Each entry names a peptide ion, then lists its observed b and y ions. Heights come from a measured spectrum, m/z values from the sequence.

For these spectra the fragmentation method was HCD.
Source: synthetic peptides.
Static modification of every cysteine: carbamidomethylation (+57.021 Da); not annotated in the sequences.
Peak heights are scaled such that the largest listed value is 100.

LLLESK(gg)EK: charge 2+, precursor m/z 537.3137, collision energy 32
147.113 | 2 [y1] / 227.175 | 48 [b2] /
276.155 | 2 [y2] / 340.259 | 4 [b3] /
424.230 | 6 [y6^2] / 480.772 | 2 [y7^2] /
518.293 | 7 [y3] / 605.325 | 39 [y4] /
734.368 | 46 [y5] / 847.452 | 100 [y6] /
960.536 | 15 [y7]

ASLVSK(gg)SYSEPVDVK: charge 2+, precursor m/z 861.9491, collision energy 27
147.113 | 17 [y1] / 246.181 | 37 [y2] /
272.160 | 32 [b3] / 361.208 | 20 [y3] /
371.229 | 22 [b4] / 458.261 | 5 [b5] /
460.277 | 4 [y4] / 557.329 | 72 [y5] /
633.322 | 11 [y10^2] / 676.838 | 41 [y11^2] /
686.372 | 16 [y6] / 700.399 | 20 [b6] /
726.372 | 25 [y12^2] / 773.404 | 33 [y7] /
782.914 | 16 [y13^2] / 787.431 | 8 [b7] /
936.467 | 42 [y8] / 950.494 | 10 [b8] /
1023.499 | 100 [y9] / 1037.526 | 8 [b9] /
1166.569 | 20 [b10] / 1265.637 | 31 [y10] /
1352.669 | 87 [y11] / 1362.690 | 7 [b12] /
1451.738 | 15 [y12] / 1477.717 | 7 [b13]

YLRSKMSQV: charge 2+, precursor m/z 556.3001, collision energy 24
246.145 | 17 [y2] / 277.155 | 6 [b2] /
333.177 | 24 [y3] / 433.256 | 13 [b3] /
433.731 | 5 [b7^2] / 474.768 | 5 [y8^2] /
497.761 | 100 [b8^2] / 648.383 | 17 [b5] /
779.423 | 43 [b6] / 835.445 | 11 [y7] /
866.455 | 23 [b7]

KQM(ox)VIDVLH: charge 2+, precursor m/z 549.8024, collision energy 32
156.077 | 100 [y1] / 257.161 | 4 [b2] /
269.161 | 18 [y2] / 368.229 | 6 [y3] /
404.196 | 2 [b3] / 483.256 | 8 [y4] /
503.265 | 4 [b4] / 596.340 | 7 [y5] /
616.349 | 5 [b5] / 695.409 | 6 [y6] /
731.376 | 12 [b6] / 830.444 | 11 [b7] /
842.444 | 6 [y7] / 943.528 | 7 [b8] /
970.503 | 2 [y8]

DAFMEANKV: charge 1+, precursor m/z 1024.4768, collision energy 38
187.071 | 32 [b2] / 246.181 | 20 [y2] /
334.140 | 100 [b3] / 360.224 | 7 [y3] /
431.261 | 5 [y4] / 465.180 | 9 [b4] /
594.223 | 5 [b5]

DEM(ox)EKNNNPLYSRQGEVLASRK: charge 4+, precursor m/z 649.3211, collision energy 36
147.113 | 8 [y1] / 245.077 | 19 [b2] /
287.687 | 4 [y5^2] / 337.221 | 1 [y6^2] /
390.246 | 5 [y3] / 392.112 | 6 [b3] /
439.171 | 4 [b7^2] / 461.283 | 17 [y4] /
496.193 | 10 [b8^2] / 521.155 | 3 [b4] /
535.302 | 15 [y14^3] / 544.719 | 2 [b9^2] /
572.333 | 2 [y10^2] / 574.367 | 15 [y5] /
615.849 | 21 [y11^2] / 649.345 | 25 [y17^3] /
673.436 | 6 [y6] / 692.043 | 2 [y18^3] /
697.381 | 100 [y12^2] / 753.923 | 36 [y13^2] /
763.293 | 4 [b6] / 784.069 | 5 [y20^3] /
802.449 | 92 [y14^2] / 859.500 | 7 [y8] /
877.336 | 9 [b7] / 916.492 | 2 [y16^2] /
961.421 | 1 [b16^2] / 973.514 | 3 [y17^2] /
987.558 | 2 [y9] / 991.379 | 7 [b8]

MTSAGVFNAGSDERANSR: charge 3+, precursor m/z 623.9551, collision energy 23
233.095 | 21 [b2] / 320.127 | 2 [b3] /
366.691 | 3 [y6^2] / 391.165 | 3 [b4] /
448.186 | 2 [b5] / 496.231 | 3 [y9^2] /
531.750 | 3 [y10^2] / 547.254 | 3 [b6] /
588.771 | 9 [y11^2] / 662.305 | 48 [y12^2] /
711.840 | 14 [y13^2] / 732.375 | 1 [y6] /
740.350 | 58 [y14^2] / 775.869 | 24 [y15^2] /
819.385 | 100 [y16^2] / 869.909 | 26 [y17^2]

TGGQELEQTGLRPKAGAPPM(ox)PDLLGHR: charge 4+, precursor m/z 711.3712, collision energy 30
159.076 | 18 [b2] / 175.119 | 9 [y1] /
216.098 | 6 [b3] / 312.178 | 1 [y2] /
344.156 | 13 [b4] / 369.199 | 14 [y3] /
404.227 | 21 [y7^2] / 473.199 | 9 [b5] /
482.283 | 15 [y4] / 526.271 | 3 [y9^2] /
574.798 | 34 [y10^2] / 586.283 | 6 [b6] /
595.367 | 19 [y5] / 597.983 | 7 [b18^3] /
630.334 | 9 [b19^3] / 633.684 | 1 [y18^3] /
635.823 | 1 [b12^2] / 667.367 | 4 [y19^3] /
674.346 | 3 [y13^2] / 679.346 | 18 [b20^3] /
684.349 | 1 [b13^2] / 710.053 | 3 [y20^3] /
710.394 | 11 [y6] / 715.326 | 1 [b7] /
750.039 | 2 [b22^3] / 753.067 | 7 [y21^3] /
790.762 | 9 [y22^3] / 807.447 | 100 [y7] /
812.426 | 7 [b16^2] / 833.776 | 10 [y23^3] /
847.945 | 10 [b17^2] / 895.469 | 6 [y25^3] /
896.471 | 6 [b18^2] / 914.477 | 5 [y26^3] /
954.483 | 5 [y8] / 1018.515 | 7 [b20^2] /
1051.535 | 9 [y9] / 1148.588 | 2 [y10]

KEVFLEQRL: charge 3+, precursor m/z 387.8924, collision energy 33
132.102 | 27 [y1] / 258.145 | 29 [b2] /
288.203 | 30 [y2] / 357.213 | 33 [b3] /
416.262 | 87 [y3] / 504.282 | 47 [b4] /
545.304 | 100 [y4] / 617.366 | 17 [b5] /
658.388 | 17 [y5]

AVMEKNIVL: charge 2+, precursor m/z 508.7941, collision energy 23
132.102 | 28 [y1] / 171.113 | 28 [b2] /
231.170 | 16 [y2] / 302.153 | 3 [b3] /
393.713 | 16 [b7^2] / 423.741 | 18 [y7^2] /
431.196 | 4 [b4] / 443.247 | 13 [b8^2] /
559.291 | 3 [b5] / 586.392 | 5 [y5] /
673.334 | 15 [b6] / 786.418 | 100 [b7] /
846.475 | 49 [y7] / 885.486 | 32 [b8]

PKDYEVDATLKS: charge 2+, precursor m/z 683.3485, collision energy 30
106.050 | 2 [y1] / 226.155 | 94 [b2] /
234.145 | 94 [y2] / 341.182 | 39 [b3] /
347.229 | 18 [y3] / 424.195 | 2 [b7^2] /
448.277 | 12 [y4] / 504.245 | 15 [b4] /
510.238 | 6 [b9^2] / 519.314 | 26 [y5] /
630.827 | 35 [b11^2] / 633.288 | 24 [b5] /
634.341 | 20 [y6] / 634.822 | 64 [y11^2] /
732.356 | 27 [b6] / 733.409 | 21 [y7] /
847.383 | 24 [b7] / 862.452 | 22 [y8] /
918.420 | 22 [b8] / 1019.468 | 50 [b9] /
1025.515 | 33 [y9] / 1132.552 | 78 [b10] /
1140.542 | 100 [y10] / 1268.637 | 11 [y11]